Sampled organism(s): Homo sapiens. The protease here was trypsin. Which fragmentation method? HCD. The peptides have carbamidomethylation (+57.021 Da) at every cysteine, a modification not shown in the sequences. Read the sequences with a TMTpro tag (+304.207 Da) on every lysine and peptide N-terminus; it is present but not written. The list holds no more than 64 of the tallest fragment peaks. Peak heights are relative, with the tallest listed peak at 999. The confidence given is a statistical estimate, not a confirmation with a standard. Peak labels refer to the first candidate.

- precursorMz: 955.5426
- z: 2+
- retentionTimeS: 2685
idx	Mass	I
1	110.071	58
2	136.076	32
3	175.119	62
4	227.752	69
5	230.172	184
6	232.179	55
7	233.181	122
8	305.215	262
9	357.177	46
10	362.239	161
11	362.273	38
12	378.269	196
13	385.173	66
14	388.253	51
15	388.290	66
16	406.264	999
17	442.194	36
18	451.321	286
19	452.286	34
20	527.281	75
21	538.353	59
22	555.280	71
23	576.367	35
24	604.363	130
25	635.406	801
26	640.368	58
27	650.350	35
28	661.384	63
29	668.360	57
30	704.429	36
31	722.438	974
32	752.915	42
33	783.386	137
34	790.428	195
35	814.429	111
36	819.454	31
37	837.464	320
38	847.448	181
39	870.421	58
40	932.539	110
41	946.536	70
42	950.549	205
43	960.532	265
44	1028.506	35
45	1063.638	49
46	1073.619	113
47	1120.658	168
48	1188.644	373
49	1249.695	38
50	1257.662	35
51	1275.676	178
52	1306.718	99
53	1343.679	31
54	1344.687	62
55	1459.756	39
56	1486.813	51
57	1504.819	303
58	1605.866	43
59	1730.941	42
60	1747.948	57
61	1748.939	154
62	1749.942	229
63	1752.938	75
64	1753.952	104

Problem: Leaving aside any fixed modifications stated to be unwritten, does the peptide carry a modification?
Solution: No reportable modification.

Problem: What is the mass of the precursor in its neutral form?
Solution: The expression (m/z − 1.00728) × 2 evaluates to 1909.071 Da.

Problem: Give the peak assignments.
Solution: y1 451.321, y2 538.353, y3 635.406, y4 722.438, y5 837.464, y6 950.549, y7 1063.638, y8 1120.658, y9 1249.695, y10 1306.718, y12 1504.819, y12^2 752.915, b1 406.264, b3 604.363, b4 661.384, b5 790.428, b6 847.448, b7 960.532, b8 1073.619, b9 1188.644, b10 1275.676, b12 1459.756, y4-18 704.429, y5-18 819.454, y6-18 932.539, y12-18 1486.813, b10-18 1257.662, a1 378.269, a3 576.367, parent-18^2 946.536, internal-GEGL 357.177, internal-PTGE 385.173, internal-PTGEG 442.194, internal-PTGEGL 555.280, whole tag 305.215

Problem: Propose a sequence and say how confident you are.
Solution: TPTGEGLLDSPSK [99%]

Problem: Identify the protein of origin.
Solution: Supervillin (SVIL, O95425), residues 1111 to 1123.

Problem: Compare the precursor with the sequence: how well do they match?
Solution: The error is +2.8 ppm, given a calculated m/z of 955.5400.

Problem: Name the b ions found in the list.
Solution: b1, b3, b4, b5, b6, b7, b8, b9, b10 and b12.